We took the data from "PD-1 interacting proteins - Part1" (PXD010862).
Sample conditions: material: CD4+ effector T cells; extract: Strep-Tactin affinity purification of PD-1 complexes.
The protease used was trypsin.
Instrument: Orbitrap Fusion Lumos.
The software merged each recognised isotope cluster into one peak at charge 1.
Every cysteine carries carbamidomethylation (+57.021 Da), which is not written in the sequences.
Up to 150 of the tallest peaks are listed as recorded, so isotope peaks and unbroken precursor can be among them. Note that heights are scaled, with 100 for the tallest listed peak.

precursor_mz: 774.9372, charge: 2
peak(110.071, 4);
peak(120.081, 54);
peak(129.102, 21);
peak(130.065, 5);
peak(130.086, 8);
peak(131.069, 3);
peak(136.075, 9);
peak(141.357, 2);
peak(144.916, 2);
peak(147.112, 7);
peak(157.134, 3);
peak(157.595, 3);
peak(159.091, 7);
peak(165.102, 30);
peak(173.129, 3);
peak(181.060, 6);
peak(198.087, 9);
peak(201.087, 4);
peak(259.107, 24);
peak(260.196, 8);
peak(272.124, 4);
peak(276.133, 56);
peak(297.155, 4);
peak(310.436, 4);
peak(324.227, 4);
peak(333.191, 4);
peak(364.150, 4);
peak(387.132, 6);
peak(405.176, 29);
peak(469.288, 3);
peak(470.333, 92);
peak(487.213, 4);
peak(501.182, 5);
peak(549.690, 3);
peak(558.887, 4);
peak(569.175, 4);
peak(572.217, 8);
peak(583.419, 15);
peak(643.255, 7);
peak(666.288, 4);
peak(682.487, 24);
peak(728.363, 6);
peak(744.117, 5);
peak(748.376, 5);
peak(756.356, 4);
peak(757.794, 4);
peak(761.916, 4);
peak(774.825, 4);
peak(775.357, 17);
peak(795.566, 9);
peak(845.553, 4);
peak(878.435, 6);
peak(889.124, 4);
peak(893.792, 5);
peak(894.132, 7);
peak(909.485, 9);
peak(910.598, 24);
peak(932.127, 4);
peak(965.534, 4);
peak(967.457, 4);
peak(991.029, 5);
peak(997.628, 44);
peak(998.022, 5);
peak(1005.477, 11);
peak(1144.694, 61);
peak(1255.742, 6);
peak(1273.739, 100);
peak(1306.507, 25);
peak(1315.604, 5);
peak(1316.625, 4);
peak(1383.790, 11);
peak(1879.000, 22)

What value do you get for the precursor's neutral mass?
Neutral mass = 2 × (m/z − 1.00728) = 1547.860 Da.

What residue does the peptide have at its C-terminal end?
It is lysine (K).

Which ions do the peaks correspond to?
147.112 = y1 +K, 260.196 = y2 +I, 470.333 = y4 +PL, 583.419 = y5 +I, 682.487 = y6 +V, 795.566 = y7 +I, 910.598 = y8 +D, 997.628 = y9 +S, 1144.694 = y10 +F, 1273.739 = y11 +E, 276.133 = b2 +FQ, 405.176 = b3 +E, 129.102 = y1-H2O, 130.086 = y1-NH3, 1255.742 = y11-H2O, 1383.790 = y12-H2O, 259.107 = b2-NH3, 324.227 = int IPL, 364.150 = int EFS, 120.081 = immonium F

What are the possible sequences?
FQEFSDIVIPLIK
Estimated confidence: 99%

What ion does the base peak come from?
The signal at m/z 1273.739 corresponds to y11, namely the last 11 residues (EFSDIVIPLIK), charge 1+.

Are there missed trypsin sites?
None were missed.

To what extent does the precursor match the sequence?
m/z calculated: 774.9372. Resulting error: -0.1 ppm.